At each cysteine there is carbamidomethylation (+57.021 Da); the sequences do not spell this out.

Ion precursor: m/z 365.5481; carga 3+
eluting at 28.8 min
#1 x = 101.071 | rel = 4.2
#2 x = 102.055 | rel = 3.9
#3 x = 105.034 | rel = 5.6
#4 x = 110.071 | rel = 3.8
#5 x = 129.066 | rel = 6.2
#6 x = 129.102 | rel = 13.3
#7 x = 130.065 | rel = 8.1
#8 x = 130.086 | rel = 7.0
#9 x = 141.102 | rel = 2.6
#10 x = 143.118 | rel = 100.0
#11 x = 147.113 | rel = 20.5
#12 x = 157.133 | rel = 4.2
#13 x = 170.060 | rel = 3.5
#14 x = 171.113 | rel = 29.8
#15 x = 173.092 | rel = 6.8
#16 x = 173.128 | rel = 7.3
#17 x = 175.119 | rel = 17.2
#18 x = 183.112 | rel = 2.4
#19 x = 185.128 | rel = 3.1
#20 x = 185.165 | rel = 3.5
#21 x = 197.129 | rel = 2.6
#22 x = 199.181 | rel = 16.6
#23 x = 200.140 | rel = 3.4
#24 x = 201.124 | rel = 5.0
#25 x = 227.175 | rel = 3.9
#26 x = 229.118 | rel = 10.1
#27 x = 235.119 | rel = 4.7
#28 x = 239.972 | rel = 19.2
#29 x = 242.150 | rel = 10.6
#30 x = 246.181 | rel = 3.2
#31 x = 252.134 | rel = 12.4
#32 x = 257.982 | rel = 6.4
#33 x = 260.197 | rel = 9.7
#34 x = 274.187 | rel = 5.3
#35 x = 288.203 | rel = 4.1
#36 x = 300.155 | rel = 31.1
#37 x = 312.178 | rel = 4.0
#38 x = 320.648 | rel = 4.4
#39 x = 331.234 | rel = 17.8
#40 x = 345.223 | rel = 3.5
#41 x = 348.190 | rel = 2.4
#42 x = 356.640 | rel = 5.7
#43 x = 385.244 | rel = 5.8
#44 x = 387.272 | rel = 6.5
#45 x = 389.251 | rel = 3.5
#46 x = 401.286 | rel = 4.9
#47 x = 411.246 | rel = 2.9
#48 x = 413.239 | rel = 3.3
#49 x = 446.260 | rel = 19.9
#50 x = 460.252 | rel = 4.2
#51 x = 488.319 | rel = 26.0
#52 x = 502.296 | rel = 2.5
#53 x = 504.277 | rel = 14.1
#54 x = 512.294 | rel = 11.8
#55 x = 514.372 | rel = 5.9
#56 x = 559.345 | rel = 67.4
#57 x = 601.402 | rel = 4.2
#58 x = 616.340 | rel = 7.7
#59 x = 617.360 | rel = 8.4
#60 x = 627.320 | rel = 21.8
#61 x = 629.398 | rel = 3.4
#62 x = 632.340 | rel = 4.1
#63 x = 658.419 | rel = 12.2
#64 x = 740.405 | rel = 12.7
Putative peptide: IGALIDTVHR, very strong
Modified residues: none
Chemical formula: C48H83N15O14
Precursor error: -1.8 ppm
Intensity explained: 31%
Protein match: Uncharacterized protein Rv2212 (Rv2212, P9WMU7)
Order taken from the database: I1-G2
Identified fragments: 110.071 (Imm-H), 143.118 (a2), 171.113 (b2), 175.119 (y1), 242.150 (b3), 312.178 (y2), 411.246 (y3), 413.239 (int ALID), 512.294 (y4), 627.320 (y5), 740.405 (y6)

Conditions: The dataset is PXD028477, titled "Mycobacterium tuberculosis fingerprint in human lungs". The study covers Homo sapiens and Mycobacterium tuberculosis H37Rv. Conditions of this sample: material: exhaled breath condensate; extract: total protein, trypsin digest. Digestion was done with trypsin. The data come from Q Exactive HF-X.